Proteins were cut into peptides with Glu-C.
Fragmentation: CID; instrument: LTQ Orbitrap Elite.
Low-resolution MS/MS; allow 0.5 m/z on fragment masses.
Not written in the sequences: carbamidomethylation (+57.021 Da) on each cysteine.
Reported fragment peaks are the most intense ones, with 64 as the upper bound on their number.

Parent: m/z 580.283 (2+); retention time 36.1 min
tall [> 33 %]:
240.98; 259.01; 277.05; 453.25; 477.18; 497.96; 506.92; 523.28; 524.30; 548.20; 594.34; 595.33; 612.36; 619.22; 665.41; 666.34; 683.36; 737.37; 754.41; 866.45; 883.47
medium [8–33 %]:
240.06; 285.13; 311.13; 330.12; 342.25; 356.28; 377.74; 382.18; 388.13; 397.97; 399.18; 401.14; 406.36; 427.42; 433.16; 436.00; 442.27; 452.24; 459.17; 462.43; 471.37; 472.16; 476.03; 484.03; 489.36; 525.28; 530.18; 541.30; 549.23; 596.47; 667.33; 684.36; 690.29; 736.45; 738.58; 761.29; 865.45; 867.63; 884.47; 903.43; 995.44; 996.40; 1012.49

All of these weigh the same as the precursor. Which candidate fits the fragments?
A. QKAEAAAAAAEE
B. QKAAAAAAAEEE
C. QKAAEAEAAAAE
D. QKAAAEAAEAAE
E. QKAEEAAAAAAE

B: QKAAAAAAAEEE. Per candidate, the matched b and y ions number 7 for A, 19 for B, 7 for C, 8 for D and 5 for E.

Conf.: very high, 99%
Assigned peaks:
240.06  b2-NH3
277.05  y2
311.13  b3-NH3
382.18  b4-NH3
388.13  y3-H2O
399.18  b4
442.27  a5 or b10++
452.24  b5-H2O
453.25  b5-NH3
459.17  y4-H2O
477.18  y4
506.92  b11++
523.28  b6-H2O
530.18  y5-H2O
541.30  b6
548.20  y5
549.23  y5 iso1
594.34  b7-H2O
612.36  b7
619.22  y6
665.41  b8-H2O
683.36  b8
684.36  b8 iso1
690.29  y7
736.45  b9-H2O
754.41  b9
761.29  y8
865.45  b10-H2O
883.47  b10
884.47  b10 iso1
903.43  y10
1012.49  b11